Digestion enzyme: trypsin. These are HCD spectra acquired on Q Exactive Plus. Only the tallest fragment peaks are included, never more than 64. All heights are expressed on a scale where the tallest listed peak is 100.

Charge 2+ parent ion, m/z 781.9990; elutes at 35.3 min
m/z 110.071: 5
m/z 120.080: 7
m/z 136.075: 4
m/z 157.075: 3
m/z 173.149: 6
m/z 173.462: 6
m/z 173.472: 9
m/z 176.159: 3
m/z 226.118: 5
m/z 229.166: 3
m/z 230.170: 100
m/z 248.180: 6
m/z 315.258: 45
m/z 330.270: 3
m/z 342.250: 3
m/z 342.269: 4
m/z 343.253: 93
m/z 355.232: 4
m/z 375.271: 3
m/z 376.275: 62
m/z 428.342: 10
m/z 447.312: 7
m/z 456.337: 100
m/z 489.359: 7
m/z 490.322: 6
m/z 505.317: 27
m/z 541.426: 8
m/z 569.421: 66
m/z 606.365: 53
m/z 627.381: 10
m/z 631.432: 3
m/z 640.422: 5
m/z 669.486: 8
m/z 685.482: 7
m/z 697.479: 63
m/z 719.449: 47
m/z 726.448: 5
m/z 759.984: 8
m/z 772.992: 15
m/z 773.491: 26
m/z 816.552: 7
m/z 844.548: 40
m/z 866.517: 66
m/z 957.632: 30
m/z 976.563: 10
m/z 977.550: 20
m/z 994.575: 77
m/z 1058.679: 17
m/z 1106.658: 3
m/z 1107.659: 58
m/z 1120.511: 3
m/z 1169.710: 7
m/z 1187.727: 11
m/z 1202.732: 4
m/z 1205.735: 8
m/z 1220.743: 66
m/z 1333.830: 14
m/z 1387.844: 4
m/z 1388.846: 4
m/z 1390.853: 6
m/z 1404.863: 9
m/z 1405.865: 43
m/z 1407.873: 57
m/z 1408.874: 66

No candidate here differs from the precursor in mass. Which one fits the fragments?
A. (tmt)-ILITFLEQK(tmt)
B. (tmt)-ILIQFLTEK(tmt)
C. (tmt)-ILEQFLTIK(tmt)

Answer B: (tmt)-ILIQFLTEK(tmt). A count of matched b and y ions gives 8 for A, 16 for B and 7 for C.

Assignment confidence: confident
Ions assigned:
120.080 imm(F)
230.170 tag ion
315.258 a1
343.253 b1
355.232 internal LIQ
376.275 y1
428.342 a2
456.337 b2
505.317 y2
541.426 a3
569.421 b3
606.365 y3
669.486 a4
697.479 b4
719.449 y4
772.992 precursor-H2O 2+
773.491 precursor-NH3 2+
816.552 a5
844.548 b5
866.517 y5
957.632 b6
976.563 y6-H2O
977.550 y6-NH3
994.575 y6
1058.679 b7
1107.659 y7
1169.710 b8-H2O
1187.727 b8
1202.732 y8-H2O
1220.743 y8